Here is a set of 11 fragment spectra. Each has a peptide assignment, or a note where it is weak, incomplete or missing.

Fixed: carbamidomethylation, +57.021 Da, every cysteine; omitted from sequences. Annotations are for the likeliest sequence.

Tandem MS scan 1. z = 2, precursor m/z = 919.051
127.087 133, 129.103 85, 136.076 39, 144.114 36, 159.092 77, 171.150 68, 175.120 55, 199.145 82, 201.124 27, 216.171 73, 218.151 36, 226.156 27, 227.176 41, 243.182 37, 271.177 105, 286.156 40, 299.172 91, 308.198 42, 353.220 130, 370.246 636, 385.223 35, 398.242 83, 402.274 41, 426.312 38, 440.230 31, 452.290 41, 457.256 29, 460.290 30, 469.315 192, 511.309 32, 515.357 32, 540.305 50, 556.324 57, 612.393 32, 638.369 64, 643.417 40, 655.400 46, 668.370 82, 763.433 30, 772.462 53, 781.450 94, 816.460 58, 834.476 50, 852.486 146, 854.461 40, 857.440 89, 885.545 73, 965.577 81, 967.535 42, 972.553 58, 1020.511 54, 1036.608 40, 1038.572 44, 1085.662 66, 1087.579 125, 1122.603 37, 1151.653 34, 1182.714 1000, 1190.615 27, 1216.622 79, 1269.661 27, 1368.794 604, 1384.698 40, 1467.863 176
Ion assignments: 218.151 = y2, 402.274 = y4, 515.357 = y5, 643.417 = y6, 772.462 = y7, 885.545 = y8, 1085.662 = y10, 1182.714 = y11, 1368.794 = y12, 1467.863 = y13, 199.145 = b2, 370.246 = b3, 469.315 = b4, 655.400 = b5, 129.103 = y1-H2O, 201.124 = y2-NH3, 353.220 = b3-NH3, 452.290 = b4-NH3, 638.369 = b5-NH3, 171.150 = a2, 227.176 = internal IL, 243.182 = internal VK[+43.0058]-CO, 271.177 = internal VK[+43.0058], 286.156 = internal VW, 457.256 = internal K[+43.0058]VW, 540.305 = internal PSILE, 556.324 = internal VK[+43.0058]VW, 668.370 = internal PSILEQ, 159.092 = immonium W
First choice: VVK[+43.0058]VWPSILEQIAIAK - 90%

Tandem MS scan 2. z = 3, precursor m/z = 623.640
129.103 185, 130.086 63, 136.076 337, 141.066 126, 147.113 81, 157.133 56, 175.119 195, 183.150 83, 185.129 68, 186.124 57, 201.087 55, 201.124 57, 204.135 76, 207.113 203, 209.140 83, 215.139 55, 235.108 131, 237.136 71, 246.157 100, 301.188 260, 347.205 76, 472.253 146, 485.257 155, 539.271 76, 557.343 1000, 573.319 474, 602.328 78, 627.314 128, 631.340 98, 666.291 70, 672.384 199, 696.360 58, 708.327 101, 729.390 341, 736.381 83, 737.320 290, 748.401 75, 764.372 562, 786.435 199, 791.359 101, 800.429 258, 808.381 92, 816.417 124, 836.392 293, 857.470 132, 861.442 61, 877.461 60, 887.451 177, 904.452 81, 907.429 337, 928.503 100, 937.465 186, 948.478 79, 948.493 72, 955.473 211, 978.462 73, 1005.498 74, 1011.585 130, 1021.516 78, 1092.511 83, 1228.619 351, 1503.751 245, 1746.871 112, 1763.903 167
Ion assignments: 175.119 = y1, 631.340 = y5, 791.359 = y6, 904.452 = y7, 1005.498 = y8
First choice: QSHVGQQVTLCGWVNR - 80%

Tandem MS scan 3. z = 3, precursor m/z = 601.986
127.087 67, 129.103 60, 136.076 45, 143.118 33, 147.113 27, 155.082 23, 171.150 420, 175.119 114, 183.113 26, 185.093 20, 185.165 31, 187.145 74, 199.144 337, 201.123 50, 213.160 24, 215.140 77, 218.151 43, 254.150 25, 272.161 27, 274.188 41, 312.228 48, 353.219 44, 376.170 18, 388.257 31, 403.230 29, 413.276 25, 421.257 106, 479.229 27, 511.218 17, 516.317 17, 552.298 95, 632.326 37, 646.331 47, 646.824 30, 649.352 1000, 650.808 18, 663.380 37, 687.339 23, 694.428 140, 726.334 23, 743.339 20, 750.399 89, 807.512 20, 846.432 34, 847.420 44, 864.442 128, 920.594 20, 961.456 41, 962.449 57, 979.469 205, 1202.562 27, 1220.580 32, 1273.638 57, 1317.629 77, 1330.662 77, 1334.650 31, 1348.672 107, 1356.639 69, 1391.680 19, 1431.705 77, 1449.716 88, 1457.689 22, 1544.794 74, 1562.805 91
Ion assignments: 175.119 = y1, 274.188 = y2, 421.257 = y3, 552.298 = y4, 649.352 = y5, 750.399 = y6, 864.442 = y7, 979.469 = y8, 1334.650 = y11, 1391.680 = y12, 199.144 = b2, 312.228 = b3, 413.276 = b4, 632.326 = y5-NH3, 846.432 = y7-H2O, 847.420 = y7-NH3, 961.456 = y8-H2O, 962.449 = y8-NH3, 1220.580 = y10-NH3, 1317.629 = y11-NH3, 687.339 = y12-H2O^2, 171.150 = a2, 127.087 = internal GP-CO, 155.082 = internal GP, 185.093 = internal PS, 185.165 = internal VL-CO, 187.145 = internal LT-CO, 213.160 = internal VL, 215.140 = internal LT, 254.150 = internal LTG-H2O, 272.161 = internal LTG, 376.170 = internal PMF
First choice: VVLTGPSK[+43.0058]DNTPMFVR - 90%

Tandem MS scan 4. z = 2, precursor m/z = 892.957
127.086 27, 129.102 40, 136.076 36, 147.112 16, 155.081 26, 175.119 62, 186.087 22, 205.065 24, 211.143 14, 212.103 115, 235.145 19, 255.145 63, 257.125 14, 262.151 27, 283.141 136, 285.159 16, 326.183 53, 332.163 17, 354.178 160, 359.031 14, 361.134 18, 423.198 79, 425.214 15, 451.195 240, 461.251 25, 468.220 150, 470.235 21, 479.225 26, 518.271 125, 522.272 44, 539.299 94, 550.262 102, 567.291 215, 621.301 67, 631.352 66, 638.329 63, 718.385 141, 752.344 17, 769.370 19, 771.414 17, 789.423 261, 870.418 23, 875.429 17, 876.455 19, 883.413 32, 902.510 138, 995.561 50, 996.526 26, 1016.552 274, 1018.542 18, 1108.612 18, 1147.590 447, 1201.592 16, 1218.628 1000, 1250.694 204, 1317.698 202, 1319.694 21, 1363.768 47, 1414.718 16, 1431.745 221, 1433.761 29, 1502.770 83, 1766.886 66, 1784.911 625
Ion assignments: 175.119 = y1, 262.151 = y2, 461.251 = y4, 518.271 = y5, 631.352 = y6, 718.385 = y7, 789.423 = y8, 902.510 = y9, 1016.552 = y10, 1147.590 = y11, 1218.628 = y12, 1317.698 = y13, 1431.745 = y14, 1502.770 = y15, 155.081 = b2, 212.103 = b3, 283.141 = b4, 354.178 = b5, 468.220 = b6, 567.291 = b7, 638.329 = b8, 769.370 = b9, 883.413 = b10, 771.414 = y8-H2O, 1201.592 = y12-NH3, 1414.718 = y14-NH3, 451.195 = b6-NH3, 550.262 = b7-NH3, 621.301 = b8-NH3, 752.344 = b9-NH3, 127.086 = a2, 255.145 = a4, 326.183 = a5, 539.299 = a7, 1784.911 = precursor, 186.087 = internal AN, 257.125 = internal AAN, 285.159 = internal ANV
First choice: PGGAANVAMNIASLGAQSR - 99%

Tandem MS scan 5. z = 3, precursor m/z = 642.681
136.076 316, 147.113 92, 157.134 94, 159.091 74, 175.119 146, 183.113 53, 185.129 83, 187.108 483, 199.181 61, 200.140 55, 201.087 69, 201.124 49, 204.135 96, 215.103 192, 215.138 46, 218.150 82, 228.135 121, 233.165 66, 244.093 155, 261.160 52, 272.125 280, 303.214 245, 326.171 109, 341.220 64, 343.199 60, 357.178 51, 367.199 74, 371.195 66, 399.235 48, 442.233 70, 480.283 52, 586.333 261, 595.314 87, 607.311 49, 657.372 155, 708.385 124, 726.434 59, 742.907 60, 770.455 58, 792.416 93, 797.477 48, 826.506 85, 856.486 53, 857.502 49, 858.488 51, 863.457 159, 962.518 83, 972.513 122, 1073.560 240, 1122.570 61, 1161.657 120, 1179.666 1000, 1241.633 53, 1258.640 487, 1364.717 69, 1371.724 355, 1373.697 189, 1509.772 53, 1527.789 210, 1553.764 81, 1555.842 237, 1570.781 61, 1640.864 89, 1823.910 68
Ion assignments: no ion series assigned
First choice: no reliable match

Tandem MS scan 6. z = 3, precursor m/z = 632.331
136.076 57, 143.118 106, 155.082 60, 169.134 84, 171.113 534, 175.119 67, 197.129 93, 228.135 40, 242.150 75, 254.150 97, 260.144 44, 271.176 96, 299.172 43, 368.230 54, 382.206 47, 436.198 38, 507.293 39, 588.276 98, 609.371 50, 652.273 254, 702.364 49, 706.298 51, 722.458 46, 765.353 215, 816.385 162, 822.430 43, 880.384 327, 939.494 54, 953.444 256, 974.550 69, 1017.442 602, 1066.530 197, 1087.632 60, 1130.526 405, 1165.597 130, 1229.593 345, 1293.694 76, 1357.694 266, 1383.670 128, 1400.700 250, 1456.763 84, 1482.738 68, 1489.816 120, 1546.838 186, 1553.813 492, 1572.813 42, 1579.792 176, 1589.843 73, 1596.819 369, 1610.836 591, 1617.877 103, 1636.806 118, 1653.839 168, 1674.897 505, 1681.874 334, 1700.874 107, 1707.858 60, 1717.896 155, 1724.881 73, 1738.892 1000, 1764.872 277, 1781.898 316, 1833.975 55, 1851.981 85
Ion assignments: 175.119 = y1, 436.198 = y3, 652.273 = y5, 765.353 = y6, 880.384 = y7, 1017.442 = y8, 1130.526 = y9, 1229.593 = y10, 1400.700 = y11, 1596.819 = y13, 1653.839 = y14, 1724.881 = y15, 1781.898 = y16, 171.113 = b2, 242.150 = b3, 299.172 = b4, 588.276 = y5-CH4SO, 816.385 = y7-CH4SO, 953.444 = y8-CH4SO, 1066.530 = y9-CH4SO, 1165.597 = y10-CH4SO, 1383.670 = y11-NH3, 1482.738 = y12-NH3, 1579.792 = y13-NH3, 1589.843 = y14-CH4SO, 1636.806 = y14-NH3, 1707.858 = y15-NH3, 1717.896 = y16-CH4SO, 1764.872 = y16-NH3, 143.118 = a2, 271.176 = a4, 155.082 = internal GP, 169.134 = internal PV-CO, 197.129 = internal PV, 254.150 = internal GPV, 368.230 = internal PVK[+43.0058]
First choice: IGAGPVK[+43.0058]VIHDISEM[+15.9949]NR - 90%

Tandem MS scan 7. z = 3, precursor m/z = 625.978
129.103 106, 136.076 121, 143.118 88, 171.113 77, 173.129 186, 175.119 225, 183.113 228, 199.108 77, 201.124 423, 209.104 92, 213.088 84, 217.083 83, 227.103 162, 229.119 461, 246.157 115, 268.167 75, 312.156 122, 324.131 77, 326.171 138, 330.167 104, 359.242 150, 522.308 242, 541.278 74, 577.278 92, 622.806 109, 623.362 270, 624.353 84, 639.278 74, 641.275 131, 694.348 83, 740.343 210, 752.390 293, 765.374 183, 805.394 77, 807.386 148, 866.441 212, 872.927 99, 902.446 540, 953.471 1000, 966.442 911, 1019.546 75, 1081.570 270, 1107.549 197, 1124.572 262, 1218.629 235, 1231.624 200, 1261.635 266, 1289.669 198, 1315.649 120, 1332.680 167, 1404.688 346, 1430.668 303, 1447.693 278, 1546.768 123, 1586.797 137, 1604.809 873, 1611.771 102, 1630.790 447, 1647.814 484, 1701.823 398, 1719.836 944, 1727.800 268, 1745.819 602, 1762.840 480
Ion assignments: no ion series assigned
First choice: no peptide assigned

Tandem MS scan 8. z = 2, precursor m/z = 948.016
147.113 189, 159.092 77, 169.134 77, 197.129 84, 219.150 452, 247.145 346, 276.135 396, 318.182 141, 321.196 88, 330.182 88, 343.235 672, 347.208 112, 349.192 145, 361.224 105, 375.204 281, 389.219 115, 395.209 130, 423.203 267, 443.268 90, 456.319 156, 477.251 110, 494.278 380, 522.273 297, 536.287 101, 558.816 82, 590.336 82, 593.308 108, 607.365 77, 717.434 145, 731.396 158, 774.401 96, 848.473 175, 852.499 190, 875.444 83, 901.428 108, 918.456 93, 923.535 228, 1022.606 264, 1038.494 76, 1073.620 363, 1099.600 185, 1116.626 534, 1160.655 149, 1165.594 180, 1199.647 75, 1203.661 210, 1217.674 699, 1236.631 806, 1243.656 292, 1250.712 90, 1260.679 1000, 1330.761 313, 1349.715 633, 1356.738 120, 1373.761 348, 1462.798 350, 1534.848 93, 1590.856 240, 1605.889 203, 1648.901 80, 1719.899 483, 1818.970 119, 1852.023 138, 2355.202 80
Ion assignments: 147.113 = y1, 343.235 = y3, 456.319 = y4, 717.434 = y6, 848.473 = y7, 1116.626 = y9, 558.816 = y9^2, 1203.661 = y10, 1260.679 = y11, 1373.761 = y12, 1648.901 = y15, 247.145 = b2, 318.182 = b3, 375.204 = b4, 522.273 = b5, 1099.600 = y9-NH3, 1243.656 = y11-NH3, 1356.738 = y12-NH3, 219.150 = a2, 347.208 = a4, 494.278 = a5, 169.134 = internal PV-CO, 197.129 = internal PV, 276.135 = internal AGF, 389.219 = internal AGFI, 774.401 = internal PK[+43.0058]MNFL
First choice: FVAGFIGSPK[+43.0058]MNFLPVK - 90%

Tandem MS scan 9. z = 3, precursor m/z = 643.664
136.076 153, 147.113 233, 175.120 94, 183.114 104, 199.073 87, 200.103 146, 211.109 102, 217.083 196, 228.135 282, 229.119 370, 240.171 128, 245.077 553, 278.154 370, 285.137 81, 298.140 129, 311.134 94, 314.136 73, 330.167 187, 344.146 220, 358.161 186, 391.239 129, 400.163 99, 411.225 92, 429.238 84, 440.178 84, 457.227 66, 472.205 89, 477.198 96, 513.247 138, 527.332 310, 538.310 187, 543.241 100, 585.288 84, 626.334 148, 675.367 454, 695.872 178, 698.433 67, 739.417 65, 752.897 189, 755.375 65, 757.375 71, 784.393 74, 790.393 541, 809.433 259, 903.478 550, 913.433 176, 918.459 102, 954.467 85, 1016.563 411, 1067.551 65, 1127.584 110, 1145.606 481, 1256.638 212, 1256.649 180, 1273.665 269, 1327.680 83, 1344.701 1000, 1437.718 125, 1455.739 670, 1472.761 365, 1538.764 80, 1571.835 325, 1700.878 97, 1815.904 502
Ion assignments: 147.113 = y1, 278.154 = y2, 391.239 = y3, 538.310 = y4, 675.367 = y5, 790.393 = y6, 903.478 = y7, 1016.563 = y8, 1145.606 = y9, 1273.665 = y10, 1344.701 = y11, 1472.761 = y12, 1571.835 = y13, 1700.878 = y14, 1815.904 = y15, 229.119 = b2, 358.161 = b3, 457.227 = b4, 585.288 = b5, 784.393 = b7, 913.433 = b8, 1538.764 = b13, 1256.638 = y10-NH3, 1327.680 = y11-NH3, 1455.739 = y12-NH3, 211.109 = b2-H2O, 330.167 = a3, 429.238 = a4, 200.103 = internal QA, 217.083 = internal N[+0.9840]E-CO, 228.135 = internal VQ, 245.077 = internal N[+0.9840]E, 285.137 = internal HF, 344.146 = internal N[+0.9840]EV, 400.163 = internal DHF, 472.205 = internal N[+0.9840]EVQ, 513.247 = internal IDHF
First choice: LN[+0.9840]EVQAQELIDHFIMK - 98%

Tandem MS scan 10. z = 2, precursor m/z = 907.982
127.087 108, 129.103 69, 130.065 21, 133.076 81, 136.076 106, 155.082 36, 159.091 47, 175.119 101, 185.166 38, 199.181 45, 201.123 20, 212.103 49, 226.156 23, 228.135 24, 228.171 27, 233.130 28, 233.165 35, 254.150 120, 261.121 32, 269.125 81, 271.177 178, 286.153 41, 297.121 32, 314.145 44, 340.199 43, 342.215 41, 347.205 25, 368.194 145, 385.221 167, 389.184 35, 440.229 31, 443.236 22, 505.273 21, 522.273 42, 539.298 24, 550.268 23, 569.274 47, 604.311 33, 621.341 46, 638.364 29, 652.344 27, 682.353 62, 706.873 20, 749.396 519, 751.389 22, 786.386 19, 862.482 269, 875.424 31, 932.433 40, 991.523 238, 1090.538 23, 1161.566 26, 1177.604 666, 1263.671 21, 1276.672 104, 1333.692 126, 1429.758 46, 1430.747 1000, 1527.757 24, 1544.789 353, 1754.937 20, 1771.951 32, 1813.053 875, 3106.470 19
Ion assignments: 175.119 = y1, 347.205 = y3, 505.273 = y5, 652.344 = y6, 749.396 = y7, 862.482 = y8, 991.523 = y9, 1177.604 = y10, 1276.672 = y11, 1333.692 = y12, 1430.747 = y13, 1544.789 = y14, 271.177 = b2, 385.221 = b3, 539.298 = b5, 638.364 = b6, 706.873 = y13-H2O^2, 1527.757 = y14-NH3, 254.150 = b2-NH3, 368.194 = b3-NH3, 522.273 = b5-NH3, 621.341 = b6-NH3, 127.087 = internal PG-CO, 155.082 = internal PG, 212.103 = internal NP, 269.125 = internal NPG, 286.153 = internal K[+43.0058]N, 440.229 = internal K[+43.0058]NPG, 569.274 = internal PGVWE, 682.353 = internal PGVWEL, 159.091 = immonium W
First choice: VK[+43.0058]NPGVWELPFGTTAR - 85%; or [+43.0058]-VKNPGVWELPFGTTAR - 5%
Localization is not certain.

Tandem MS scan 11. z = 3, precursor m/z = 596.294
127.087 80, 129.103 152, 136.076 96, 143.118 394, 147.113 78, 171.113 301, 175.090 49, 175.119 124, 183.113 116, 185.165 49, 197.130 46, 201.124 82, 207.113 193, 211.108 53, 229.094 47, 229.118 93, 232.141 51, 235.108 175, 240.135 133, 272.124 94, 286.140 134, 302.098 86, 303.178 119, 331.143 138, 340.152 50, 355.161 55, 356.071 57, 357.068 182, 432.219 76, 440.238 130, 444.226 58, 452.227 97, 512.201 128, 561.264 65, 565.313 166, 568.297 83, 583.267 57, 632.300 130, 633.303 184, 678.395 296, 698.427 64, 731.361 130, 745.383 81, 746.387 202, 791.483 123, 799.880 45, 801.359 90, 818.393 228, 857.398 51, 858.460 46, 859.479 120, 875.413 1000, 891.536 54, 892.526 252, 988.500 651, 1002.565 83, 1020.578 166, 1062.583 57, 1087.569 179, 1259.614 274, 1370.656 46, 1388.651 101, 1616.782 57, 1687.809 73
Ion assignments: 175.119 = y1, 303.178 = y3, 440.238 = y4, 568.297 = y5, 731.361 = y6, 818.393 = y7, 875.413 = y8, 988.500 = y9, 1087.569 = y10, 1259.614 = y12, 1388.651 = y13, 1616.782 = y15, 1687.809 = y16, 171.113 = b2, 286.140 = b3, 801.359 = y7-NH3, 857.398 = y8-H2O, 1370.656 = y13-H2O, 799.880 = y15-H2O^2, 143.118 = a2, 201.124 = internal S[+27.9949]L-CO, 211.108 = internal S[+27.9949]L-H2O, 229.118 = internal S[+27.9949]L, 272.124 = internal GDV, 302.098 = internal EGD, 136.076 = immonium Y
First choice: VAS[+27.9949]LEGDVLGSYQHGAR - 80%; or [+27.9949]-VASLEGDVLGSYQHGAR - 10%
Localization is not certain.

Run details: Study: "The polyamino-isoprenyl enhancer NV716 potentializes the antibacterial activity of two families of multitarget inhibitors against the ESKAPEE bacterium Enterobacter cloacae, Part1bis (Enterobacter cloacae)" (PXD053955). Taxon: Enterobacter cloacae. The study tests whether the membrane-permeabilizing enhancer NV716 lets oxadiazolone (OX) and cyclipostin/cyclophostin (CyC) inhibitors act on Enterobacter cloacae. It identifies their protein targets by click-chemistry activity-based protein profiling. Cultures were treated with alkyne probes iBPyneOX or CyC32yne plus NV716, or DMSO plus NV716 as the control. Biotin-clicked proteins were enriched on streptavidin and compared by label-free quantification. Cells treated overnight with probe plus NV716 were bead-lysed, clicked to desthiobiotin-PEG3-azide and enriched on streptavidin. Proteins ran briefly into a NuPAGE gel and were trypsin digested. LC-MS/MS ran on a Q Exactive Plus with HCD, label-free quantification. Proteolysis: trypsin. The instrument in this experiment was Q Exactive Plus. Fragment m/z values are singly charged equivalents where a charge could be assigned, and as recorded otherwise.